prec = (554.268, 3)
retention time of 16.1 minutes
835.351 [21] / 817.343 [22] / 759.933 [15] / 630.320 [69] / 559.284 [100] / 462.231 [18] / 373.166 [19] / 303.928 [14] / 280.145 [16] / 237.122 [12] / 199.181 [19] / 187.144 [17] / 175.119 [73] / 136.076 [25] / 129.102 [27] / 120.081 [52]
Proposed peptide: FGQSKGDDPVAPTADR (90%)
Elemental formula: C70H109N21O26
Theoretical neutral mass: 1659.7853 Da
Matched intensity: 71%
Backbone bonds with an ion: 5 of 15
Protein match: Cell division protein ZapE (zapE, A0A0H3CC45)
Residues: 116-131
Taxon: Caulobacter vibrioides
Measured neutral mass: 1659.782 Da
Explained peaks:
y5 559.284
y1 175.119
y6 630.320
imm(F) 120.081
b8-18 817.343
b8 835.351
y4 462.231
y5(2+) 280.145

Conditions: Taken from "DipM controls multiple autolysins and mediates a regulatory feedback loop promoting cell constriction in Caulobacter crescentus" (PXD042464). Sample source (organism): Caulobacter vibrioides. Conditions of this sample: strain: NA1000 derivative; material: cells; extract: anti-FLAG co-immunoprecipitation after formaldehyde crosslinking. Peptides were produced with trypsin as the protease. Which instrument and fragmentation? Q Exactive Plus and HCD.